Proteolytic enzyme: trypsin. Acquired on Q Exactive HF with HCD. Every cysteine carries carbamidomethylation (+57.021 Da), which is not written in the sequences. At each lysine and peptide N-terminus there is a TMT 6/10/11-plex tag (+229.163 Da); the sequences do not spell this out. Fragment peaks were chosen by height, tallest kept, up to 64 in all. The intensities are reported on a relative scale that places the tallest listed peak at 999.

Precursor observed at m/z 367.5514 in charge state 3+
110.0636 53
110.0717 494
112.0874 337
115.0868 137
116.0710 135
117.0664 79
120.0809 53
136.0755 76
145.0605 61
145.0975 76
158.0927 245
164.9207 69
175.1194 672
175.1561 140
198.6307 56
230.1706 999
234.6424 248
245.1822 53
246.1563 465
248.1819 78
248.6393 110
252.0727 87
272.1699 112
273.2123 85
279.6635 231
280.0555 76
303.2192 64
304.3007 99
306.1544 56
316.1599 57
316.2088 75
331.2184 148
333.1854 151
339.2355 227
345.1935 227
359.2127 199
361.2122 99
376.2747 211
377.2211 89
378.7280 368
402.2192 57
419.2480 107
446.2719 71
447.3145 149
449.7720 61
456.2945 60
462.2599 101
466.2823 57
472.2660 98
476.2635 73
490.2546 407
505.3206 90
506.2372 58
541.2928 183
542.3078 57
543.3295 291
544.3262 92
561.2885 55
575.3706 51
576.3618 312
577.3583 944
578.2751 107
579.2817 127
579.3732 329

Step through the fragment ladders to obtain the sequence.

Given a precursor m/z of 367.5514 and a charge of 3+, the neutral mass equals 1099.632 Da.

y series, C-terminal end first, starting from the mass of water plus a proton (19.018):
y1 175.1194: +156.1016 = R
y2 246.1563: +71.0369 = A
y3 333.1854: +87.0291 = S
y4 446.2719: +113.0865 = L/I
y5 543.3295: +97.0576 = P
Beyond the last y ion, up to the whole peptide (MH+): 557.31 = a gap (residues unknown)

Here is the b series, read from the N-terminus and starting from a proton (1.007):
b1 345.1935: +344.1862 = D with the terminal +229.16
b2 402.2192: +57.0257 = G

From b 402.2192, y 543.3295 and the neutral mass: 156.10 = R

DGRPLSAR is the matched peptide, and its calculated mass is 1099.630 Da. The ladders do not distinguish L from I.

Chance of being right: 99%
Labelled peaks: 230.1706 (cleaved tag) | 175.1194 (y1) | 246.1563 (y2) | 378.7280 (y7++) | 112.0874 (imm R-NH3) | 543.3295 (y5) | 158.0927 (y1-NH3) | 279.6635 (b3++) | 345.1935 (b1) | 541.2928 (b3-NH3) | 333.1854 (y3) | 272.1699 (y5++) | 419.2480 (b6-H2O++) | 446.2719 (y4) | 316.1599 (y3-NH3) | 402.2192 (b2)